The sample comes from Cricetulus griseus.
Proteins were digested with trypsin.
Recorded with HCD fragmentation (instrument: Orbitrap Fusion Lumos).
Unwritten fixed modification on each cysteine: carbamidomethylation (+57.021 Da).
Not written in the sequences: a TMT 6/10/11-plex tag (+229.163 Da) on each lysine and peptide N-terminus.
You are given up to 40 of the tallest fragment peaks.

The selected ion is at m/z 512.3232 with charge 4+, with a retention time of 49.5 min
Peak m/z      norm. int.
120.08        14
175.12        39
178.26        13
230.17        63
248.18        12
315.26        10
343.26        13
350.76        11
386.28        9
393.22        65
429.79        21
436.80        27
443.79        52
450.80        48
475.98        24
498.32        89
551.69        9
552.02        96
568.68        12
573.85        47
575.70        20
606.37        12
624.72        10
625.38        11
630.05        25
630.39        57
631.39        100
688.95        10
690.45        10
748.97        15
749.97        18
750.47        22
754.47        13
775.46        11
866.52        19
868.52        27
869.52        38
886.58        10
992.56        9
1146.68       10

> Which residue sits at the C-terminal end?
Residue: arginine (R).

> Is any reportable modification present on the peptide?
None to report.

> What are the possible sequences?
IKAEPAKIDAFR (prob. 0.99)

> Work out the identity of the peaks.
120.08 (imm F); 175.12 (y1); 230.17 (cleaved tag); 315.26 (a1); 343.26 (b1); 350.76 (b2^2); 386.28 (b3^2); 393.22 (y3); 450.80 (b4^2); 475.98 (b7^3); 552.02 (b9^3); 568.68 (y11^3); 573.85 (y8^2); 575.70 (b10^3); 754.47 (int PAKID); 1146.68 (y8)